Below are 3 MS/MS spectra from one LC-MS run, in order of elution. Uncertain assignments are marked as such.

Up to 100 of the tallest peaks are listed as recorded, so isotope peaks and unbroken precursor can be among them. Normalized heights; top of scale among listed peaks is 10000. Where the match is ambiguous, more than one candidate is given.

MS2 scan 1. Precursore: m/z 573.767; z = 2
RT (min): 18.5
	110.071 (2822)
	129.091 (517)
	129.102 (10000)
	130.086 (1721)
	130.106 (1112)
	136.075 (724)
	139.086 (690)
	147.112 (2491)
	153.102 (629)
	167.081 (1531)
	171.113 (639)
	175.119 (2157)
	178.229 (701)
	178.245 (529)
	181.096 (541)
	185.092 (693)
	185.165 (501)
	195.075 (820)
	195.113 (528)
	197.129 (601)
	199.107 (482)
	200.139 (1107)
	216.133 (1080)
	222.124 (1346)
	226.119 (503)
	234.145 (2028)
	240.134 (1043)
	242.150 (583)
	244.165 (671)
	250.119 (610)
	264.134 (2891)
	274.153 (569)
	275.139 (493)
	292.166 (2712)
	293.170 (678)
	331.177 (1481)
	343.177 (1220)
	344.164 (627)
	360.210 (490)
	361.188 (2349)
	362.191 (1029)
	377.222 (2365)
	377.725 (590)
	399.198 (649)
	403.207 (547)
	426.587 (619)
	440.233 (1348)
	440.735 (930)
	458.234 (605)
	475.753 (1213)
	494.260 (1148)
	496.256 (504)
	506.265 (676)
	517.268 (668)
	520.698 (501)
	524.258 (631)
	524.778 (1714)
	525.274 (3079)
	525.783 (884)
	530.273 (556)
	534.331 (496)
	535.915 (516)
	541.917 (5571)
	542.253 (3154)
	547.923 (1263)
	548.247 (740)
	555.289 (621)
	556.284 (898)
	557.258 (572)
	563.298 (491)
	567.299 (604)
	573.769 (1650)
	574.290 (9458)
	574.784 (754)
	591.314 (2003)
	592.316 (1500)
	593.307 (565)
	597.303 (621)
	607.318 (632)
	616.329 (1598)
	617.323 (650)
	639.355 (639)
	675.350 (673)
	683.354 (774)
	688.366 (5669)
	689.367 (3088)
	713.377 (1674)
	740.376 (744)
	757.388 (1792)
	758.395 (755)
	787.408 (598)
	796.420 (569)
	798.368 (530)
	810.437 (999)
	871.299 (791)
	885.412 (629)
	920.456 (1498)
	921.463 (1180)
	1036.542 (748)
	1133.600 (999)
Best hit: KYS[Phospho]PPPYSK
Confidence: 0.99
Observed mass: 1145.519 Da
Identified fragments:
- y1-18, 129.102
- y1-17, 130.086
- y1-18 iso1, 130.106
- imm Y, 136.075
- y1, 147.112
- y2-18, 216.133
- y2, 234.145
- b2-18, 274.153
- b2-17, 275.139
- b2, 292.166
- b2 iso1, 293.170
- b3-98, 361.188
- b3-98 iso1, 362.191
- y4, 494.260
- p-98^2, 524.778
- b5-98, 555.289
- p^2, 573.769
- y5, 591.314
- y5 iso1, 592.316
- y6, 688.366
- y6 iso1, 689.367
- y7-98, 757.388
- y7-98 iso1, 758.395
- y8-98, 920.456
- y8-98 iso1, 921.463

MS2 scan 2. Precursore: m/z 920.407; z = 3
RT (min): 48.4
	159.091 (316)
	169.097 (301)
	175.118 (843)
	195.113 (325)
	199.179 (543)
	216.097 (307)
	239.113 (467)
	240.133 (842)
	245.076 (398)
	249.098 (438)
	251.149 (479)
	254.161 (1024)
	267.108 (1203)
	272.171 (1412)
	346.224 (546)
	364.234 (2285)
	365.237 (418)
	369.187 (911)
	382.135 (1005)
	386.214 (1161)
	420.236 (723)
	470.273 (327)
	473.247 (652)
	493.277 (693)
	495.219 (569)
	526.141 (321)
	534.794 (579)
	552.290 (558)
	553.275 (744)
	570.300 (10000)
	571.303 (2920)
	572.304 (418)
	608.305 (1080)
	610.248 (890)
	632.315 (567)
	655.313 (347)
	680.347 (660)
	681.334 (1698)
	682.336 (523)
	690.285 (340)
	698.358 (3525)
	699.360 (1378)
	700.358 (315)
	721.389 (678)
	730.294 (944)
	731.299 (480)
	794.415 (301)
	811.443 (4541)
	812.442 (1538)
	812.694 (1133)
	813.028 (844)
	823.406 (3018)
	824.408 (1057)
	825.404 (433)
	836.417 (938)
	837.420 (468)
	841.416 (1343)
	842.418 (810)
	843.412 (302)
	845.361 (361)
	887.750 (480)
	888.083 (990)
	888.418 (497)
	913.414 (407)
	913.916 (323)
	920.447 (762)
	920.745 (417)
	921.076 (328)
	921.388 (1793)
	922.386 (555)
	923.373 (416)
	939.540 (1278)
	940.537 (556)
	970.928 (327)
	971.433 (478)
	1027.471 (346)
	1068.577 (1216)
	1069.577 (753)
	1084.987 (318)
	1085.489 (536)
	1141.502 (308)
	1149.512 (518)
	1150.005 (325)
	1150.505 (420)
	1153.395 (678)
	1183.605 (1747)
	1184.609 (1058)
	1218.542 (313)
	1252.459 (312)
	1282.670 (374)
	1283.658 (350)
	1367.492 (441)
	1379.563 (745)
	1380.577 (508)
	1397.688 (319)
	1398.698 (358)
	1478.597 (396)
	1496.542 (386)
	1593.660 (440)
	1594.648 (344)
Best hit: LLHEDLDES[Phospho]DDDVDEKLQPSPNR
Confidence: 0.98
Observed mass: 2758.199 Da
Identified fragments:
- y1, 175.118
- a2, 199.179
- int(HE-28), 239.113
- int(ED), 245.076
- int(HE-18), 249.098
- int(LH), 251.149
- int(HE), 267.108
- b3-18, 346.224
- b3, 364.234
- b3 iso1, 365.237
- y3-17, 369.187
- int(HED), 382.135
- y3, 386.214
- y8^2, 470.273
- y4, 473.247
- b4, 493.277
- int(LHED), 495.219
- y9^2, 534.794
- y5-18, 552.290
- y5-17, 553.275
- y5, 570.300
- y5 iso1, 571.303
- y5 iso2, 572.304
- b5, 608.305
- y6-18, 680.347
- y6-17, 681.334
- y6-17 iso1, 682.336
- b12-98^2, 690.285
- y6, 698.358
- y6 iso1, 699.360
- y6 iso2, 700.358
- b6, 721.389
- y7-17, 794.415
- y7, 811.443
- y7 iso1, 812.442
- b7, 836.417
- b7 iso1, 837.420
- p-98^3, 887.750
- p-98^3 iso1, 888.083
- p-98^3 iso2, 888.418
- y16-98^2, 913.414
- y16-98^2 iso1, 913.916
- y8, 939.540
- y8 iso1, 940.537
- y17-98^2, 970.928
- y17-98^2 iso1, 971.433
- y18-98^2, 1027.471
- y9, 1068.577
- y9 iso1, 1069.577
- y19-98^2, 1084.987
- y19-98^2 iso1, 1085.489
- b10-98, 1149.512
- y10, 1183.605
- y10 iso1, 1184.609
- y11, 1282.670
- b12-98, 1379.563
- b12-98 iso1, 1380.577
- b14-98, 1593.660

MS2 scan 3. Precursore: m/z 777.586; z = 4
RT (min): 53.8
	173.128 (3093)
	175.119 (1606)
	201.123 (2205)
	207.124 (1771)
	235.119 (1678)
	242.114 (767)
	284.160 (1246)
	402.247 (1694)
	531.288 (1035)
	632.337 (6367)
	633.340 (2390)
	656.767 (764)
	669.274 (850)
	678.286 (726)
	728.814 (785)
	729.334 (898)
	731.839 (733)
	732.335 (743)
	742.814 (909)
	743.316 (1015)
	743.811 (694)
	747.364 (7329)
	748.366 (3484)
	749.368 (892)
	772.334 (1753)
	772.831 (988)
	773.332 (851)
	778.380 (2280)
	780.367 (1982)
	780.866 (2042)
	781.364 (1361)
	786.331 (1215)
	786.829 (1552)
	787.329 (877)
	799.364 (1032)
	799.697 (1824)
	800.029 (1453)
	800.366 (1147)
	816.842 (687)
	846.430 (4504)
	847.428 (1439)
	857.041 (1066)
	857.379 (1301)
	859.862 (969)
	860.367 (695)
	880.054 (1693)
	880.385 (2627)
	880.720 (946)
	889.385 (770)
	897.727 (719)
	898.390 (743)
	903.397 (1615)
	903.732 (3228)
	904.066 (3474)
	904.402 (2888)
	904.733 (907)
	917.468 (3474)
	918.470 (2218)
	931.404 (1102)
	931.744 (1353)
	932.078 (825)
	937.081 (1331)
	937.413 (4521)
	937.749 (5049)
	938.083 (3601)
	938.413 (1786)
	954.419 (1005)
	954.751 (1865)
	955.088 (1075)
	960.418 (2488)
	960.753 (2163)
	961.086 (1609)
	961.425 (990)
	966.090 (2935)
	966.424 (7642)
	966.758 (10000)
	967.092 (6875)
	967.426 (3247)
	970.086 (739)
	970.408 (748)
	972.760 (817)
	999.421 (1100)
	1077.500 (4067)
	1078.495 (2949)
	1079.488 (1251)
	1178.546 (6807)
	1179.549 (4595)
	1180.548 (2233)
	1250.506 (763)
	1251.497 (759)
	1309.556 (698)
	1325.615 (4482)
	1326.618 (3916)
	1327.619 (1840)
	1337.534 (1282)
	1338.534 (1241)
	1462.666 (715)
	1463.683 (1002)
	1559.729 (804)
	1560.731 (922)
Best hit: ISTASGDGRHYC[Carbamidomethyl]Y[Phospho]PHFTC[Carbamidomethyl]AVDTENIR
Confidence: 0.35
Alternatives: ISTAS[Phospho]GDGRHYC[Carbamidomethyl]YPHFTC[Carbamidomethyl]AVDTENIR (0.20); ISTASGDGRHY[Phospho]C[Carbamidomethyl]YPHFTC[Carbamidomethyl]AVDTENIR (0.15); IST[Phospho]ASGDGRHYC[Carbamidomethyl]YPHFTC[Carbamidomethyl]AVDTENIR (0.15)
Observed mass: 3106.315 Da
Identified fragments (first sequence):
- a2, 173.128
- y1, 175.119
- b2, 201.123
- int(PH-28), 207.124
- int(PH), 235.119
- b3-18, 284.160
- y3, 402.247
- y4, 531.288
- y5, 632.337
- y5 iso1, 633.340
- y12^2, 731.839
- y12^2 iso1, 732.335
- y6, 747.364
- y6 iso1, 748.366
- y6 iso2, 749.368
- y13^2, 780.367
- y13^2 iso1, 780.866
- y13^2 iso2, 781.364
- y7, 846.430
- y7 iso1, 847.428
- y8, 917.468
- y8 iso1, 918.470
- y9, 1077.500
- y9 iso1, 1078.495
- y10, 1178.546
- y10 iso1, 1179.549
- y10 iso2, 1180.548
- y11, 1325.615
- y11 iso1, 1326.618
- y11 iso2, 1327.619
- y12, 1462.666
- y13, 1559.729
- y13 iso1, 1560.731

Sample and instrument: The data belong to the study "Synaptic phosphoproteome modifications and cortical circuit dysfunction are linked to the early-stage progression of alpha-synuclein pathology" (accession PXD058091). Sampled organism(s): Mus musculus. Cortex homogenized in ammonium bicarbonate with inhibitors, acetone precipitated, reduced/alkylated (iodoethanol), barocycler trypsin digestion, C18 desalting, PolyMAC phosphopeptide enrichment; nanoLC C18 160-min gradient, Orbitrap Fusion Lumos DDA HCD. Recorded for this sample: strain: C57; material: sensorimotor cortex homogenate; treatment: alpha-synuclein preformed fibrils; time: 3 months post-injection; extract: phosphopeptide enrichment (PolyMAC). For digestion, trypsin was used. Instrument used: Orbitrap Fusion Lumos. Fragmentation used: HCD.